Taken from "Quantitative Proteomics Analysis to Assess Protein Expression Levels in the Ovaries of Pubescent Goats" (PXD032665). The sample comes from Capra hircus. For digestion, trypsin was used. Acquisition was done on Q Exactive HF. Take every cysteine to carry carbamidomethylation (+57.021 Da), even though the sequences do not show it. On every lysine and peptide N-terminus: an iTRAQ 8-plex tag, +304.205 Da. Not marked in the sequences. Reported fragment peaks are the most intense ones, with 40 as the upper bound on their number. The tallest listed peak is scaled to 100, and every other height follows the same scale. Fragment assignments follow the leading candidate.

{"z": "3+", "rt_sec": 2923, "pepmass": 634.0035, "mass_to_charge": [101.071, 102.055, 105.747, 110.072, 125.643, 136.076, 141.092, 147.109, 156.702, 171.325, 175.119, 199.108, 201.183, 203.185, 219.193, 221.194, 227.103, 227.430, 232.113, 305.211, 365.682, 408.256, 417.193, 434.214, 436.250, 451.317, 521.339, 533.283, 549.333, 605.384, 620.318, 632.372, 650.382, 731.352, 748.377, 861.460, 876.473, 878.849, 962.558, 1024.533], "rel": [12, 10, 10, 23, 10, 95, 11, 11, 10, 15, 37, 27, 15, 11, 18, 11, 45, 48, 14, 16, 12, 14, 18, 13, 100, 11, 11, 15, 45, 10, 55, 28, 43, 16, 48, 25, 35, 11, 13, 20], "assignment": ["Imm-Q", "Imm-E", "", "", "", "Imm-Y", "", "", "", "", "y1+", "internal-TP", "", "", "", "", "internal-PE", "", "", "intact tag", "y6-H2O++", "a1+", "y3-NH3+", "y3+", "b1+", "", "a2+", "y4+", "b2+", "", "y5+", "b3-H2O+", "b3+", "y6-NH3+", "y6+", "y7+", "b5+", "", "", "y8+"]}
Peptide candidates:
  MITPEYLQSVCVR - 99%
Mods: only the fixed ones | Elemental formula: C76[13C]7H138N21[15N]O24S2 | Calculated monoisotopic mass: 1898.9901 Da | Explained intensity: 74% | Bonds covered: 10 of 12 | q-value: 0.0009 | Measured neutral mass: 1898.989 Da | Order not shown by the fragments: P4-E5, C11-V12